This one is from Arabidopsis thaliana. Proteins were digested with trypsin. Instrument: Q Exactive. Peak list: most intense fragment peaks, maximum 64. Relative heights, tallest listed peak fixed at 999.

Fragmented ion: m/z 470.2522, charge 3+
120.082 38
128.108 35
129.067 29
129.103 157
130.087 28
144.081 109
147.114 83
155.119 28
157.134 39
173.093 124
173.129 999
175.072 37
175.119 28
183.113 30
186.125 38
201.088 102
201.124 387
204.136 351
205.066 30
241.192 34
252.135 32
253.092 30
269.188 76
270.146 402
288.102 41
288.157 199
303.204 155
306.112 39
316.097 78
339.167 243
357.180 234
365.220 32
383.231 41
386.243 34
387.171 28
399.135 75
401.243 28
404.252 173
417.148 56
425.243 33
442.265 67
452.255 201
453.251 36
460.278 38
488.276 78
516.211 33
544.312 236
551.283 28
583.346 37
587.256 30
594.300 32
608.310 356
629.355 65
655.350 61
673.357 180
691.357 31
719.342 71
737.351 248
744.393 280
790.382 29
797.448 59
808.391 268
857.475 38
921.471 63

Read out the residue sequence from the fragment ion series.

The 3+ precursor at m/z 470.2522 corresponds to a neutral mass of 1407.735 Da.

The y ladder begins at 19.018 (water plus a proton) and is read from the C-terminus:
y1 147.114: +128.096 = K
y2 204.136: +57.022 = G
y3 303.204: +99.068 = V
y4 404.252: +101.048 = T
y5 551.283: +147.031 = M(+15.99)
y6 608.310: +57.027 = G
y7 737.351: +129.041 = E
y8 808.391: +71.040 = A
y9 921.471: +113.080 = L/I
MH+ minus the last y ion: 487.27 = a gap (residues unknown)

Start at 1.007 (a proton) and follow the b series from the N-terminus:
b2 201.124: +200.117 = a gap (could be L/I + S, or T + V, in either order)
b3 288.157: +87.033 = S
b5 488.276: +200.119 = a gap (could be L/I + S, or T + V, in either order)

Result: [200.117]S[200.119]LAEGM[Oxidation]TVGK, incomplete where a mass is shown. I and L are not distinguished.

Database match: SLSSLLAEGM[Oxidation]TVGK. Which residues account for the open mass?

The gap of 200.117 is SL, calculated 200.116.
The gap of 200.119 is SL, calculated 200.116.
Total: 1407.728 Da calculated, 1407.735 Da from the precursor.

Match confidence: 98%
Fragment annotation: 129.103 is y1-H2O+ | 130.087 is y1-NH3+ | 147.114 is y1+ | 173.093 is int(AE-CO) | 173.129 is a2+ | 175.072 is int(SS) | 183.113 is b2-H2O+ | 186.125 is y2-H2O+ | 201.088 is int(AE) | 201.124 is b2+ | 204.136 is y2+ | 205.066 is int(GM[Oxidation]) | 270.146 is b3-H2O+ | 288.102 is int(GM[Oxidation]T-H2O) | 288.157 is b3+ | 303.204 is y3+ | 306.112 is int(GM[Oxidation]T) | 357.180 is b4-H2O+ | 386.243 is y4-H2O+ | 401.243 is int(LSSL) | 404.252 is y4+ | 460.278 is a5+ | 488.276 is b5+ | 544.312 is y6-CH4SO+ | 551.283 is y5+ | 583.346 is b6-H2O+ | 608.310 is y6+ | 673.357 is y7-CH4SO+ | 719.342 is y7-H2O+ | 737.351 is y7+ | 744.393 is y8-CH4SO+ | 790.382 is y8-H2O+ | 808.391 is y8+ | 857.475 is y9-CH4SO+ | 921.471 is y9+